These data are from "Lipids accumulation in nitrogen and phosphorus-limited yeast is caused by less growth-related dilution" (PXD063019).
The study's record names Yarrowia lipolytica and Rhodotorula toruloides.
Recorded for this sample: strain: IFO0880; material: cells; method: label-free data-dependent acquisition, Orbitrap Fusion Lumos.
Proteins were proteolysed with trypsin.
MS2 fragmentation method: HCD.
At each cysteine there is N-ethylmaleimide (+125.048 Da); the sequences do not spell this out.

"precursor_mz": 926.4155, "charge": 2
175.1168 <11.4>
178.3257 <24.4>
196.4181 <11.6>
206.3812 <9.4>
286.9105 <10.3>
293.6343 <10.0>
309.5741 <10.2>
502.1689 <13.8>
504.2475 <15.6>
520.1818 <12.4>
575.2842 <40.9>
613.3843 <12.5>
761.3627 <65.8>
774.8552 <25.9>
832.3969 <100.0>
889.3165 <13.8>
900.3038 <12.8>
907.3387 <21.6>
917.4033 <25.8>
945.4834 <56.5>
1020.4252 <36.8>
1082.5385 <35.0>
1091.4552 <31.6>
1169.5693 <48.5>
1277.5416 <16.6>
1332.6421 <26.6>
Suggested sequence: STDSEYSHLAWANTNR, high
Mods: none
Theoretical neutral mass: 1850.8184 Da
Precursor error: -1.0 ppm
Cleavages seen: 10 of 15
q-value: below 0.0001
Neutral mass: 1850.816 Da
Order taken from the database: S1-D3, S4-E5, N13-N15
What each peak is: 175.1168 -> y1 | 502.1689 -> b5-H2O | 504.2475 -> y4 | 520.1818 -> b5 | 575.2842 -> y5 | 761.3627 -> y6 | 774.8552 -> y13^2 | 832.3969 -> y7 | 889.3165 -> b8-H2O | 907.3387 -> b8 | 917.4033 -> precursor-H2O^2 | 945.4834 -> y8 | 1020.4252 -> b9 | 1082.5385 -> y9 | 1091.4552 -> b10 | 1169.5693 -> y10 | 1277.5416 -> b11 | 1332.6421 -> y11